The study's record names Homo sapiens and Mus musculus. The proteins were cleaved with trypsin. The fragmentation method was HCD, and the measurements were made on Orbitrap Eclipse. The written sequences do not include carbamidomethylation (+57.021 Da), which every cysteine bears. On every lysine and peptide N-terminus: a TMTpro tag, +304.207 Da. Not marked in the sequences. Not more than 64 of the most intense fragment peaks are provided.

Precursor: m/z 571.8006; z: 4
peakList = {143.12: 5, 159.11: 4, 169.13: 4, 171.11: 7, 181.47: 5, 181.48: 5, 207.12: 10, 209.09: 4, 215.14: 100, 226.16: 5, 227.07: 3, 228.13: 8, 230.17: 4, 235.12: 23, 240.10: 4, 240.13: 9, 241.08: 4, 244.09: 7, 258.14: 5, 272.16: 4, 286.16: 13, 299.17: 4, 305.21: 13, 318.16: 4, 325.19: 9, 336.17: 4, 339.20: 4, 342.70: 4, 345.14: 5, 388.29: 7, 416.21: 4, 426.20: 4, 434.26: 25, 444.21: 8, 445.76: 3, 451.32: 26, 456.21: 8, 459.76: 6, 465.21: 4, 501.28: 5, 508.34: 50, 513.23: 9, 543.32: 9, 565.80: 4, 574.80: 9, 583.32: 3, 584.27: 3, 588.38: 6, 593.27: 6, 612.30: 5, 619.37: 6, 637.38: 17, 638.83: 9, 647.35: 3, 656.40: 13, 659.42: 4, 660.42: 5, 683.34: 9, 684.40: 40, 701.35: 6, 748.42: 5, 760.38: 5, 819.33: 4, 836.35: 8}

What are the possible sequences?
EHIPHTEQQDQEGK
Match probability: 0.99

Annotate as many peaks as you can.
207.12 is internal PH-CO; 226.16 is y(1)++; 235.12 is internal PH; 244.09 is internal QD; 286.16 is b(2)++; 305.21 is intact tag; 318.16 is internal PHT-H2O; 336.17 is internal PHT; 342.70 is b(3)++; 434.26 is b(1); 451.32 is y(1); 459.76 is b(5)++; 465.21 is internal PHTE; 501.28 is b(6)-H2O++; 508.34 is y(2); 543.32 is a(2); 565.80 is b(7)-H2O++; 574.80 is b(7)++; 593.27 is internal PHTEQ; 619.37 is y(3)-H2O; 637.38 is y(3); 638.83 is b(8)++; 656.40 is a(3); 684.40 is b(3); 748.42 is y(4)-NH3; 760.38 is b(10)++

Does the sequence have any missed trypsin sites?
None were missed.

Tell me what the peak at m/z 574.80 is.
The peak at m/z 574.80 is b(7)++: the first 7 residues (EHIPHTE), charge 2+.